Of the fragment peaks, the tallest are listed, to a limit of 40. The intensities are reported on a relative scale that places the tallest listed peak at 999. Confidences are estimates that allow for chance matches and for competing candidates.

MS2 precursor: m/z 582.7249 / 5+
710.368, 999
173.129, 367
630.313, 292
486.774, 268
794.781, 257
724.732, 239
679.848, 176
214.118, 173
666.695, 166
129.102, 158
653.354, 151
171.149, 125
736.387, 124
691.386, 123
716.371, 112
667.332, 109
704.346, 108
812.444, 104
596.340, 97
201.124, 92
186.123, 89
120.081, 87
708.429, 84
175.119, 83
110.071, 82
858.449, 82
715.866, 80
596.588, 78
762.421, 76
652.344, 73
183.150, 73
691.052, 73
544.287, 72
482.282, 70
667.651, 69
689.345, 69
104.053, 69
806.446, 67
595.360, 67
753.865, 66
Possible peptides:
1. VNVNTPITITGRHVEVTDAIREFVTK (0.90)
Calculated mass: 2908.5771 Da; Precursor mass error: +3.8 ppm; Share of listed intensity explained: 27%; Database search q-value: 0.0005; From protein: Ribosome hibernation promoting factor (Amuc_0999, B2UQU2); Order not shown by the fragments: V1-N2, V3-T5, T10-D18, A19-K26
Labelled peaks: 110.071 -> H immonium, 120.081 -> F immonium, 129.102 -> y1-H2O, 186.123 -> a2, 214.118 -> b2, 482.282 -> y8++, 653.354 -> y17+++, 691.052 -> y18+++, 691.386 -> y18+++ 13C, 724.732 -> y19+++, 762.421 -> y20+++, 794.781 -> y21+++

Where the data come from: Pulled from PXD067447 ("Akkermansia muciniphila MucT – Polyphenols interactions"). Species of origin: Akkermansia muciniphila ATCC BAA-835. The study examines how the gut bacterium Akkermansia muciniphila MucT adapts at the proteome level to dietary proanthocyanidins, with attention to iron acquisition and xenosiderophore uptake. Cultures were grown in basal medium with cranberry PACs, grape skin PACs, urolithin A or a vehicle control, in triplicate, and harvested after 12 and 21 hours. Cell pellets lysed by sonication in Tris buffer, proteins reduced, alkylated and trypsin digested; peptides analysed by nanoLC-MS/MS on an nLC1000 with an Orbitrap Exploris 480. Sample conditions: strain: MucT (ATCC BAA-835); material: cells; medium: basal medium; treatment: vehicle control; time: 21 h. For digestion, trypsin was used. MS instrument: Orbitrap Exploris 480 | fragmentation: HCD.